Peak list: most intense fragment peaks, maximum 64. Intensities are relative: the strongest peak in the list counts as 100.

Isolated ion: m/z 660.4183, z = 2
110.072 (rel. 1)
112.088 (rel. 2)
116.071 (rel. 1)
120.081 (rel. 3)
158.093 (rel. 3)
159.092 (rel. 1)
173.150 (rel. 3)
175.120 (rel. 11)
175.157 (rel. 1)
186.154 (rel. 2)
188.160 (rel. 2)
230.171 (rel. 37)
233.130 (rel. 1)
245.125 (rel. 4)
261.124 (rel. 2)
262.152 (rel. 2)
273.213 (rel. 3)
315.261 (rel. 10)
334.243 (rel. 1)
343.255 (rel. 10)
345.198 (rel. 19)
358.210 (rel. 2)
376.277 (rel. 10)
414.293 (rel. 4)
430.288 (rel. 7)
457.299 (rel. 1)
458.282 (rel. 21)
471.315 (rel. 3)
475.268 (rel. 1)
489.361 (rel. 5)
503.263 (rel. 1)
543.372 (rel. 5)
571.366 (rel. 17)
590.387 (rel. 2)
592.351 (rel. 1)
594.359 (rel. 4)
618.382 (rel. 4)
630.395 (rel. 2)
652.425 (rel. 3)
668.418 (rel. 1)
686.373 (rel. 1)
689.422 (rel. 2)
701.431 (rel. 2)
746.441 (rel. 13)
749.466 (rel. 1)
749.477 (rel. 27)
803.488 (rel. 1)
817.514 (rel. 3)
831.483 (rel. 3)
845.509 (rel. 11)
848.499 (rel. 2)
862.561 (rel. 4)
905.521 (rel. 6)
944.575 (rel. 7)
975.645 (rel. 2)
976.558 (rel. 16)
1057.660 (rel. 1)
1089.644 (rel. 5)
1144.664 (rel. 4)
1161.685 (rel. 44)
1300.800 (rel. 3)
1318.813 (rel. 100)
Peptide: [TMT6plex]-DLLPYLK[TMT6plex]
Match confidence: 50%
Could also be: [TMT6plex]-DLLPYIK[TMT6plex] - 50%
Neutral mass: 1318.822 Da
Annotated peaks under the best match: 230.171 = tag ion | 345.198 = b1 | 376.277 = y1 | 430.288 = a2 | 458.282 = b2 | 489.361 = y2 | 543.372 = a3 | 571.366 = b3 | 652.425 = y3 | 668.418 = b4 | 749.477 = y4 | 803.488 = a5 | 831.483 = b5 | 862.561 = y5 | 944.575 = b6 | 975.645 = y6

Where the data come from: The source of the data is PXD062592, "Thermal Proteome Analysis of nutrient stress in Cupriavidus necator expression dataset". Biological source: Cupriavidus necator H16. Sample details: strain: H16; material: cells. Proteins were cut into peptides with trypsin. For these measurements the instrument was Q Exactive. Peaks come from MaxQuant's processed lists, in which most multiply charged fragments are given as 1+.